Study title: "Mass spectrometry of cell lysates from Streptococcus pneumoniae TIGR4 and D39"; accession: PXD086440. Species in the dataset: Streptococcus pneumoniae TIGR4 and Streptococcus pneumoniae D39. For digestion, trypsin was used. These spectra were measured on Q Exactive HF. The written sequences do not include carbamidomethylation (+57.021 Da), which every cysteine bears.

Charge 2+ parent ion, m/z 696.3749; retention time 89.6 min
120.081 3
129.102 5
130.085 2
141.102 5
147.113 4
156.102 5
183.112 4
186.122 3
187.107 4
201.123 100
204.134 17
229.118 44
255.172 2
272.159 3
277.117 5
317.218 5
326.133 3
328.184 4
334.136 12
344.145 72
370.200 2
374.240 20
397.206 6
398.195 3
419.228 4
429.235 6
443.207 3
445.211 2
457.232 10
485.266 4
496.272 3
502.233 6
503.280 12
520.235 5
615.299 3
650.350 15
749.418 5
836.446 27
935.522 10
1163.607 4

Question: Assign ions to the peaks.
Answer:
* 147.11 = y1 +K
* 204.13 = y2 +G
* 317.22 = y3 +I
* 374.24 = y4 +G
* 503.28 = y5 +E
* 650.35 = y6 +F
* 749.42 = y7 +V
* 836.45 = y8 +S
* 935.52 = y9 +V
* 229.12 = b2 +DI
* 344.15 = b3 +D
* 457.23 = b4 +L
* 129.10 = y1-H2O
* 130.09 = y1-NH3
* 186.12 = y2-H2O
* 187.11 = y2-NH3
* 485.27 = y5-H2O
* 326.13 = b3-H2O
* 201.12 = a2
* 429.24 = a4
* 277.12 = int. FE
* 328.18 = int. DLV
* 120.08 = imm(F)

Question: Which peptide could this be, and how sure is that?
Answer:
1) DIDLVSVFEGIGK (confidence 99%)

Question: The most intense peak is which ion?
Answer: m/z: 201.123 | Ion: a2 | Description: the first 2 residues (DI), charge 1+, minus CO

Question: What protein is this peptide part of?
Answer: Dihydroxy-acid dehydratase (ilvD, Q04I44, Streptococcus pneumoniae), residues 160 to 172.

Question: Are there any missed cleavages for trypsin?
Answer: It has none.